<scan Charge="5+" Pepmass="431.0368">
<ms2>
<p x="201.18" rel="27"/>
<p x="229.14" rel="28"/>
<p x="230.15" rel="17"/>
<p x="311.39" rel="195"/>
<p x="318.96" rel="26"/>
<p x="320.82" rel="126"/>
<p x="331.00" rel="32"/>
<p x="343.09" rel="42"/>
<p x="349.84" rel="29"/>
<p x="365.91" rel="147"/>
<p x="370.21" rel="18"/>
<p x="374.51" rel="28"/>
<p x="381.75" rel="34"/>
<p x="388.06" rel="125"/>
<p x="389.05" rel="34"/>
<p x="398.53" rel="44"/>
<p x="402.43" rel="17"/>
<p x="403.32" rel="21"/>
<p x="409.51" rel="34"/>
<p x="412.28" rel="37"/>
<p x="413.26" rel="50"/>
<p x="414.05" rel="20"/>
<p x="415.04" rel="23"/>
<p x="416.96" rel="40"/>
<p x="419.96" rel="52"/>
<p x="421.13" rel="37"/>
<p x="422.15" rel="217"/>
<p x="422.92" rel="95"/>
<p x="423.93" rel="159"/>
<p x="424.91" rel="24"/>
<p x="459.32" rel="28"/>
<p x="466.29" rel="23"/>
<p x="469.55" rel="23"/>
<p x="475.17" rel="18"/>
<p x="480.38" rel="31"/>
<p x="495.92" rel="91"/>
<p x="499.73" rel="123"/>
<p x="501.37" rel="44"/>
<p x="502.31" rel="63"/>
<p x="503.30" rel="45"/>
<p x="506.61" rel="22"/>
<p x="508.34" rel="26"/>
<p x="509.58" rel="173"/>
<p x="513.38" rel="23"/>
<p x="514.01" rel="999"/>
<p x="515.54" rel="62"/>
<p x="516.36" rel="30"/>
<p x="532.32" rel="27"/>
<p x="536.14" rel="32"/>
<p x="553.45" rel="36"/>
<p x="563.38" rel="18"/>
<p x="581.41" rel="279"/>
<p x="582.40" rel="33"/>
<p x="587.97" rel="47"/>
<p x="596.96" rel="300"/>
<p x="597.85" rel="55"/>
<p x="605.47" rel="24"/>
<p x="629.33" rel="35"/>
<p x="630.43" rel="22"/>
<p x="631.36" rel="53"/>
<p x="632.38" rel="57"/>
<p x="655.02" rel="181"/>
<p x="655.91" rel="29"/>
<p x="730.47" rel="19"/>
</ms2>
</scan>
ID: VGVRPEHAISDFITQEKPK (99%)
PTMs: none
Calculated monoisotopic mass: 2150.1484 Da
Bond coverage: 8 of 18
Protein's organism: Magallana gigas
Order not fixed by the main ion series: V1-R4, P5-A8, S10-D11, E16-K19
Peak assignments: 320.82 -> b9+++; 365.91 -> y6++; 388.06 -> b11+++ or b7++; 412.28 -> b4; 422.15 -> y7++; 423.93 -> b8++; 495.92 -> y8++; 501.37 -> y4; 581.41 -> b11++; 596.96 -> y10++; 629.33 -> y5; 655.02 -> b12++

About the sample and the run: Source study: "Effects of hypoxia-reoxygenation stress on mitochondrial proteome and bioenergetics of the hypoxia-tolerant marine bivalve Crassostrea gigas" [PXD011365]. The sample derives from Magallana gigas. Sample details: material: gill mitochondria; extract: phosphoprotein-enriched mitochondrial proteins. For digestion, trypsin was used. Fragment masses are of low resolution, good to about 0.5 m/z.